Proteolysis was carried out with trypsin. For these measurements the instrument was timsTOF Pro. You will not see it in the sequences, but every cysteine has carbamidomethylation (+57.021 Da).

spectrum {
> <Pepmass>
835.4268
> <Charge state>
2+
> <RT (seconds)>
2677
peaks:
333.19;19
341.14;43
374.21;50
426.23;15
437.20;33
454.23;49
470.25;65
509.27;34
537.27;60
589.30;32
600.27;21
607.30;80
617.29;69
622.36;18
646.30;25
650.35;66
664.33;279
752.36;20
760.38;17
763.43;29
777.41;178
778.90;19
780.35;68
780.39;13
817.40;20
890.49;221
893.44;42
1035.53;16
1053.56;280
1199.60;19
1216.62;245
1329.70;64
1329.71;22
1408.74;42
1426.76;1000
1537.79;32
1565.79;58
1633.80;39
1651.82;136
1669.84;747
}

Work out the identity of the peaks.
* 333.19 = y3 +SAR
* 470.25 = y4 +H
* 607.30 = y5 +H
* 664.33 = y6 +G
* 777.41 = y7 +I
* 890.49 = y8 +I
* 1053.56 = y9 +Y
* 1216.62 = y10 +Y
* 1329.70 = y11 +L
* 1426.76 = y12 +P
* 341.14 = b3 +NEP
* 454.23 = b4 +L
* 617.29 = b5 +Y
* 780.35 = b6 +Y
* 893.44 = b7 +I
* 589.30 = y5-H2O
* 760.38 = y7-NH3
* 1199.60 = y10-NH3
* 1408.74 = y12-H2O
* 1537.79 = y13-H2O
* 437.20 = b4-NH3
* 600.27 = b5-NH3
* 426.23 = a4
* 752.36 = a6
* 1669.84 = parent
* 374.21 = PLY internal
* 537.27 = PLYY internal
* 650.35 = PLYYI internal
* 763.43 = PLYYII internal

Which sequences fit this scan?
NEPLYYIIGHHSAR
Chance of being right: 99%

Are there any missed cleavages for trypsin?
No missed sites.